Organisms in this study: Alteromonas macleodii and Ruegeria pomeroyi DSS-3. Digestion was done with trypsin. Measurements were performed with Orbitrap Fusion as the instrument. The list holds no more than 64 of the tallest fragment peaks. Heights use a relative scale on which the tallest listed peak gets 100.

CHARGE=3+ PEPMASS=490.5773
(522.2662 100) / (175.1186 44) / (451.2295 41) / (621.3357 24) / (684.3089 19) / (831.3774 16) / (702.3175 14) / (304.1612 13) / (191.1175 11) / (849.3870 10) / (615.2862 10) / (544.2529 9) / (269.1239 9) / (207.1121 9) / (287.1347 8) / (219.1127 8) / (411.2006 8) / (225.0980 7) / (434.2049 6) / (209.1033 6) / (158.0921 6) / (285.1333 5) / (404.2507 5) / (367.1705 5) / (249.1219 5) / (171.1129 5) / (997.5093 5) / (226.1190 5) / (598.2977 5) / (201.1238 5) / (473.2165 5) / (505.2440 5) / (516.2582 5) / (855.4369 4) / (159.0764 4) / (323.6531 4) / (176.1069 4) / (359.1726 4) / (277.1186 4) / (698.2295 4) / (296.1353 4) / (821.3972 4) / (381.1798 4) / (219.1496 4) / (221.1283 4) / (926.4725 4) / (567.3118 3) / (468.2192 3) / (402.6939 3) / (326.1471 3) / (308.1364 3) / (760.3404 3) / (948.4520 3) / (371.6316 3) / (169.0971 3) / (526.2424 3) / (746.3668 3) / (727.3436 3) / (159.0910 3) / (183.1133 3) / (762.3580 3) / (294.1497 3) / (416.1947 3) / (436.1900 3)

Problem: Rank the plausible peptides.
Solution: FTSHAASFVAFER
Certainty: secure, 99%
Next best: none found

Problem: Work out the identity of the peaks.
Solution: 158.0921 (y1-NH3), 159.0764 (internal AS), 171.1129 (internal VA), 175.1186 (y1), 191.1175 (internal AF-CO), 209.1033 (internal HA), 219.1127 (internal AF), 221.1283 (a2), 225.0980 (internal SH), 226.1190 (y3++), 249.1219 (b2), 277.1186 (internal FE), 287.1347 (y2-NH3), 296.1353 (internal SHA), 304.1612 (y2), 308.1364 (internal TSH-H2O), 326.1471 (internal TSH), 367.1705 (internal SHAA), 416.1947 (b8-H2O++), 434.2049 (y3-NH3), 451.2295 (y3), 473.2165 (b4), 505.2440 (y4-NH3), 516.2582 (a5), 522.2662 (y4), 526.2424 (b5-H2O), 544.2529 (b5), 615.2862 (b6), 621.3357 (y5), 684.3089 (b7-H2O), 702.3175 (b7), 821.3972 (a8), 831.3774 (b8-H2O), 849.3870 (b8), 855.4369 (y7), 926.4725 (y8), 948.4520 (b9), 997.5093 (y9)

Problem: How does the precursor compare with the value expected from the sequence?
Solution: That is an error of +0.1 ppm, since the calculated m/z is 490.5772.

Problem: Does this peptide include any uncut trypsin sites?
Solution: There are none.